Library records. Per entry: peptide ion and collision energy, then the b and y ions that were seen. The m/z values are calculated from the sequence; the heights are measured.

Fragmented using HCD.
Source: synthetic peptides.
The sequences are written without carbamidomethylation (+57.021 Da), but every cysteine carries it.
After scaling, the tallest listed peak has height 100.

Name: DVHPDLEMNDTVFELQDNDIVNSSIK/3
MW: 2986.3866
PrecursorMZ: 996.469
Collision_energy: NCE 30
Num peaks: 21
147.113 21 y1
347.229 15 y3
352.162 44 b3
434.261 39 y4
548.304 89 y5
634.267 48 b11²⁺
647.372 87 y6
677.325 16 b6
683.801 10 b12²⁺
760.456 39 y7
806.368 60 b7
875.483 35 y8
937.408 41 b8
989.526 48 y9
1051.451 32 b9
1104.553 100 y10
1166.478 45 b10
1232.612 63 y11
1267.526 45 b11
1345.696 37 y12
1366.594 62 b12

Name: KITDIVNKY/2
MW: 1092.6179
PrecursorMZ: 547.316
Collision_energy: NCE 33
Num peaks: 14
182.081 100 y1
242.186 21 b2
310.176 55 y2
343.234 11 b3
424.219 43 y3
456.779 4 b8²⁺
458.261 25 b4
523.287 20 y4
571.345 36 b5
636.372 22 y5
670.413 36 b6
751.398 11 y6
852.446 71 y7
965.530 25 y8

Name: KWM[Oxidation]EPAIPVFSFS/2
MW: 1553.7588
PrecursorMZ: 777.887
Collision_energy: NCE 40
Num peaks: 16
106.050 2 y1
253.118 47 y2
315.182 5 b2
340.150 4 y3
436.720 2 b7²⁺
462.217 8 b3
485.247 6 b8²⁺
487.219 4 y4
591.260 21 b4
683.340 5 y6
688.312 3 b5
725.365 3 b12²⁺
759.349 41 b6
872.433 100 b7
969.486 1 b8
1068.555 16 b9

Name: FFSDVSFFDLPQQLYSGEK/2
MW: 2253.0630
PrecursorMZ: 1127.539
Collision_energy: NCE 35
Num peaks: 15
147.113 9 y1
295.144 33 b2
382.176 8 b3
420.209 20 y4
497.203 33 b4
583.272 23 y5
596.271 15 b5
696.356 16 y6
824.415 11 y7
1049.526 100 y9
1162.610 29 y10
1277.637 34 y11
1424.706 29 y12
1571.774 16 y13
1658.806 26 y14

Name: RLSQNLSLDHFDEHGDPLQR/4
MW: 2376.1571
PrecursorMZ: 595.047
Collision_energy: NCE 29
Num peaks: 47
175.119 9 y1
257.161 8 y4²⁺
270.192 4 b2
300.167 10 b5²⁺
303.178 3 y2
356.709 5 b6²⁺
357.224 5 b3
400.225 8 b7²⁺
411.714 10 y7²⁺
416.262 3 y3
450.878 12 y11³⁺
476.236 22 y8²⁺
476.241 22 b12³⁺
485.283 20 b4
489.220 4 y12³⁺
513.314 100 y4
526.915 9 y13³⁺
533.749 2 y9²⁺
555.925 14 y14³⁺
564.941 8 b14³⁺
582.810 8 b10²⁺
583.948 9 b15³⁺
593.620 4 y15³⁺
599.326 69 b5
607.283 11 y10²⁺
622.291 58 b16³⁺
628.341 7 y5
654.642 2 b17³⁺
656.344 2 b11²⁺
675.813 22 y11²⁺
685.363 30 y6
692.336 3 b18³⁺
703.331 2 y18³⁺
712.410 14 b6
713.857 41 b12²⁺
733.326 27 y12²⁺
778.379 25 b13²⁺
789.868 23 y13²⁺
799.442 13 b7
822.422 5 y7
833.384 45 y14²⁺
889.926 4 y15²⁺
912.526 4 b8
932.932 4 b16²⁺
951.464 3 y8
1027.553 10 b9
1213.560 3 y10

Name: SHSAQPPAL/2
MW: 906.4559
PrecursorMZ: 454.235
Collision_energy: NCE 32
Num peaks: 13
132.102 17 y1
203.139 3 y2
225.098 25 b2
256.117 13 b5²⁺
300.192 23 y3
304.643 28 b6²⁺
312.130 9 b3
353.169 9 b7²⁺
383.167 11 b4
397.245 44 y4
511.226 100 b5
608.279 19 b6
776.369 7 b8